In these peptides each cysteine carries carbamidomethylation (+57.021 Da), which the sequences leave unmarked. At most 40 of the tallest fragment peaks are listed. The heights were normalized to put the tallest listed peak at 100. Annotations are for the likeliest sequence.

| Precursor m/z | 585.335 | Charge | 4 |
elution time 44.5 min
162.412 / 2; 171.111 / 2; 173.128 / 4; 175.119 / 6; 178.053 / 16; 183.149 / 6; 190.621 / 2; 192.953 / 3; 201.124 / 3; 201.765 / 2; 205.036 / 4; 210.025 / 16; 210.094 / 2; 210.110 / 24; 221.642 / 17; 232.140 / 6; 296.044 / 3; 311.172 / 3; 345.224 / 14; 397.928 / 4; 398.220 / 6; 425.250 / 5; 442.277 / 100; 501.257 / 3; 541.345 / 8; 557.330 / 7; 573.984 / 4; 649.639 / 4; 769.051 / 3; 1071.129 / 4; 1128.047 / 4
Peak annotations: {"y(1)": 175.119, "y(2)": 232.140, "y(3)": 345.224, "y(4)": 442.277, "y(4)^2": 221.642, "y(5)": 541.345, "b(2)": 201.124, "b(5)": 557.330, "y(4)-NH3": 425.250, "a(2)": 173.128, "int GI": 171.111}
Best candidate: ISVKEPMQTGIKAVDSLVPIGR
Assignment confidence: fairly confident
PTMs: none; Chemical formula: C103H180N28O31S; Intensity explained: 60%; Cleavages seen: 7 of 21; Measured neutral mass: 2337.311 Da; Stretches of unproven order: I1-S2, V3-E5, P6-L17

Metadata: The sample was sourced from Salmo salar. The sample: material: skin mucus; time: 7 weeks of feeding. The enzyme used for digestion was trypsin. These are HCD spectra acquired on Q Exactive.